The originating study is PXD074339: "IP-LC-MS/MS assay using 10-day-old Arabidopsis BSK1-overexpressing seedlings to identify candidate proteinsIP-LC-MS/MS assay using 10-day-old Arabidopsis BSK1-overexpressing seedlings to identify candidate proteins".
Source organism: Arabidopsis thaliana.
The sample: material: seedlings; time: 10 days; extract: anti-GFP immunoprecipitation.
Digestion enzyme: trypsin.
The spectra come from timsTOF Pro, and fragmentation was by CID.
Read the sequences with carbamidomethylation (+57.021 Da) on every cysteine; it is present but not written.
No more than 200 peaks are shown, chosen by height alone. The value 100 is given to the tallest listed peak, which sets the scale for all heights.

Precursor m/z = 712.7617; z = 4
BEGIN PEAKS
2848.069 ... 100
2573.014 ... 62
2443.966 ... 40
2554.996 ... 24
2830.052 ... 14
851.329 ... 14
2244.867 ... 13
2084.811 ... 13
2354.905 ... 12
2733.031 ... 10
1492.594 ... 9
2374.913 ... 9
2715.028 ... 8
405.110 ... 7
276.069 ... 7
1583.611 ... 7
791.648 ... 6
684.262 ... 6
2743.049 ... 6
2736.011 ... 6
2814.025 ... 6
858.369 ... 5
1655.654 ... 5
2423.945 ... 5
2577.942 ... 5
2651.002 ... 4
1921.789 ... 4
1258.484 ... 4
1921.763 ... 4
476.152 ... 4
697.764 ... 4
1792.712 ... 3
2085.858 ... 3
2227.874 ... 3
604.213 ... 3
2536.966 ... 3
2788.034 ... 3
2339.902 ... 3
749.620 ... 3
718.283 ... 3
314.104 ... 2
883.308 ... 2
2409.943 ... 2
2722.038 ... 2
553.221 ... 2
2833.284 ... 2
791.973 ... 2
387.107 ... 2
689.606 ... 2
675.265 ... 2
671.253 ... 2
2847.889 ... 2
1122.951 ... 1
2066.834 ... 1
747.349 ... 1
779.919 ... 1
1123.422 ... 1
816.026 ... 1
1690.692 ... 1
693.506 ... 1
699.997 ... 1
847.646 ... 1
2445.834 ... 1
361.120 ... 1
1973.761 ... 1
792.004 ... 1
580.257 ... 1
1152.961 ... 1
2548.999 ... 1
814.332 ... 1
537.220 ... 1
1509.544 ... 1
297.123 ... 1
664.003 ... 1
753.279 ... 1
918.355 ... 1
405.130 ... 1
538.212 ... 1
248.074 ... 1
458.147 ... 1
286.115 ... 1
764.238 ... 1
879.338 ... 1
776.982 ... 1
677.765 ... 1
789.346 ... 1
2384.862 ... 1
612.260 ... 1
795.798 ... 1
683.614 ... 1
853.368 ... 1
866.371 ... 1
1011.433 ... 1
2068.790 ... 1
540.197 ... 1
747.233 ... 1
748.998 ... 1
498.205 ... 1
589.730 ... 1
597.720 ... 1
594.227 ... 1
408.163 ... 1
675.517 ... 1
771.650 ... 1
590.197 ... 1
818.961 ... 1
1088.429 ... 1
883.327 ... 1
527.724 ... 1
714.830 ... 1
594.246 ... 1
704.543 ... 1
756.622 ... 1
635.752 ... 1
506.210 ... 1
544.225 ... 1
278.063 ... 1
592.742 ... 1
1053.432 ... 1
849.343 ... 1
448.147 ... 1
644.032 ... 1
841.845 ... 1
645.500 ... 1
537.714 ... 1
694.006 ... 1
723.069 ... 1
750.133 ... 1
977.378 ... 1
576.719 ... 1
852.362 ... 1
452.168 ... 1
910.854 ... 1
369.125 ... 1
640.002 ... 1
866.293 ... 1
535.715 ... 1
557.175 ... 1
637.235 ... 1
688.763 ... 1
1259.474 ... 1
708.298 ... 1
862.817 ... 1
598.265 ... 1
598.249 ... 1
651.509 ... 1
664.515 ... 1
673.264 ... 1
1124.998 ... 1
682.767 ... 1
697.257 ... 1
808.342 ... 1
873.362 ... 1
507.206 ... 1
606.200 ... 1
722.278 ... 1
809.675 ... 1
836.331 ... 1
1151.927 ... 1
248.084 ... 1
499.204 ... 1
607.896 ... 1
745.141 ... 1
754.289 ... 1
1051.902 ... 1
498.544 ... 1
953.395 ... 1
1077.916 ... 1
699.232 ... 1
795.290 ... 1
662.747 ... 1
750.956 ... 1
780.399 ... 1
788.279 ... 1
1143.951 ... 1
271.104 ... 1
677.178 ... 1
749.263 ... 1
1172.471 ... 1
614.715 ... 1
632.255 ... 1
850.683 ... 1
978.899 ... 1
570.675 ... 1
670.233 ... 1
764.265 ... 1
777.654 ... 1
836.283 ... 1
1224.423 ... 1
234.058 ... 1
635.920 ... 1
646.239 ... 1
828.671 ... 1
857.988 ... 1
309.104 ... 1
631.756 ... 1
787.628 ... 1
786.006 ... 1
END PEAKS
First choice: DCEAQCYEHYPHSCKGECEHHD
Match probability: 0.99
Error: +0.4 ppm; Explained intensity: 61%; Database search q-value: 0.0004; Measured neutral mass: 2847.018 Da; Residues the ladder does not order: P11-H12, S13-C14, G16-E17
Fragment assignments: 271.104 y2 | 408.163 y3 | 537.220 y4 | 697.257 y5 | 883.308 y7 | 506.210 y8 2+ | 1258.484 y10 | 1492.594 y12 | 498.205 y12 3+ | 1655.654 y13 | 1792.712 y14 | 598.249 y14 3+ | 1921.763 y15 | 2084.811 y16 | 2244.867 y17 | 791.648 y18 3+ | 2443.966 y19 | 2573.014 y20 | 2733.031 y21 | 276.069 b2 | 405.110 b3 | 476.152 b4 | 604.213 b5 | 764.238 b6 | 795.798 b12 2+ | 2577.942 b20 | 2715.028 b21 | 2066.834 y16-H2O | 2354.905 y18-H2O | 2554.996 y20-H2O | 387.107 b3-H2O | 458.147 b4-H2O | 670.233 b10-NH3 2+ | 248.074 a2 | 2848.069 p | 361.120 int CEA | 452.168 int QCY | 498.544 y12 3+ M+1